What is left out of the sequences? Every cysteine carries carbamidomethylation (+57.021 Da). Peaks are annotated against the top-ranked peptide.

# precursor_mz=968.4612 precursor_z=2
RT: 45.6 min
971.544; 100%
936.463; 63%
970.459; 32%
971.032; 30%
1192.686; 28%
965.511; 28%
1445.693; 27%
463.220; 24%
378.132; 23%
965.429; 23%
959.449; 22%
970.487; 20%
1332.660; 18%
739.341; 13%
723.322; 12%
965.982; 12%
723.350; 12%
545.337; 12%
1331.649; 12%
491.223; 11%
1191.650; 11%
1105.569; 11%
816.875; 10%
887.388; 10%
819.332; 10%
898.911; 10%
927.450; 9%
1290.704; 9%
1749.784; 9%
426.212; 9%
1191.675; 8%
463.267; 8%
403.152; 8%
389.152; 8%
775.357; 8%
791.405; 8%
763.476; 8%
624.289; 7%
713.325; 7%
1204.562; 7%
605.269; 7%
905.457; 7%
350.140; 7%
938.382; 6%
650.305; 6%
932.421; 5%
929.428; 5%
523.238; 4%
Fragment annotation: {"545.337": "y4", "791.405": "y6", "1105.569": "y9", "1331.649": "y11", "1445.693": "y12", "723.350": "y12^2", "378.132": "b3", "491.223": "b4", "605.269": "b5", "350.140": "a3", "463.220": "a4", "936.463": "precursor-64^2", "959.449": "precursor-18^2", "1332.660": "y11 13C"}
Shortlist:
* TM[Oxidation]EINPENSIMDELRK (prob. 90%)
Modifications: oxidation on M2
Elemental formula: C79H134N22O30S2
Mass error: +0.0 ppm
Cleavages seen: 6 of 15
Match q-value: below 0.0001

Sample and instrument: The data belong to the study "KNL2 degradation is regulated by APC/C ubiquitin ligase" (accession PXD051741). In terms of species, the sample is from Arabidopsis thaliana. Sample details: extract: IgG bead affinity purification, in-gel tryptic digest. Digestion was done with trypsin. Acquisition instrument: maXis.